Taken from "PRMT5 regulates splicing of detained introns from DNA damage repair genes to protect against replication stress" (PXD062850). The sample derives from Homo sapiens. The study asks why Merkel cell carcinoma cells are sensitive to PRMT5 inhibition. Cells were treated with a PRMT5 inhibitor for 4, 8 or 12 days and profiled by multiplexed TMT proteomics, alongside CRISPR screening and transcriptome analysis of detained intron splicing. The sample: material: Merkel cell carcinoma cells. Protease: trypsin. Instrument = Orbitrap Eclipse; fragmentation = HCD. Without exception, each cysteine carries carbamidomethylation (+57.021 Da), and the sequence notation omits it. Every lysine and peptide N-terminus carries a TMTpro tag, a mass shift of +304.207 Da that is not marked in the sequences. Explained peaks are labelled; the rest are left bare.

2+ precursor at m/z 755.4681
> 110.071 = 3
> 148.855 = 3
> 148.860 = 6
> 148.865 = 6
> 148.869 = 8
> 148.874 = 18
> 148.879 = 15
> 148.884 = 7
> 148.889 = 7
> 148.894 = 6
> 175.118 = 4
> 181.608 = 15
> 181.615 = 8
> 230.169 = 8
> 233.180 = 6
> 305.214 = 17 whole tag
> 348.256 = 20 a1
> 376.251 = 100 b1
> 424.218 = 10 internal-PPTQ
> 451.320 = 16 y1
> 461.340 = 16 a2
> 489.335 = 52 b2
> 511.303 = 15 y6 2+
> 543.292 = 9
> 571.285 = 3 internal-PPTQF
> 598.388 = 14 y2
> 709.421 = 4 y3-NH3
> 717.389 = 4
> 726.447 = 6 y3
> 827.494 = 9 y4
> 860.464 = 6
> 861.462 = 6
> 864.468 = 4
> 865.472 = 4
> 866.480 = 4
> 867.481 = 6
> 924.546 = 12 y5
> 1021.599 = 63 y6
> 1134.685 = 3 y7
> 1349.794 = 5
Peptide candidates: {"AIPPTQFK": "99%"}
PTMs: only the fixed ones; Molecular formula: C59[13C]14H118N12[15N]4O17; Theoretical neutral mass: 1508.9212 Da; Share of listed intensity explained: 68%; Bonds covered: 7 of 7; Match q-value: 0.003; Organism: Homo sapiens; Neutral mass: 1508.922 Da; Cleavage: one end was not made by the enzyme; Order not fixed by the main ion series: none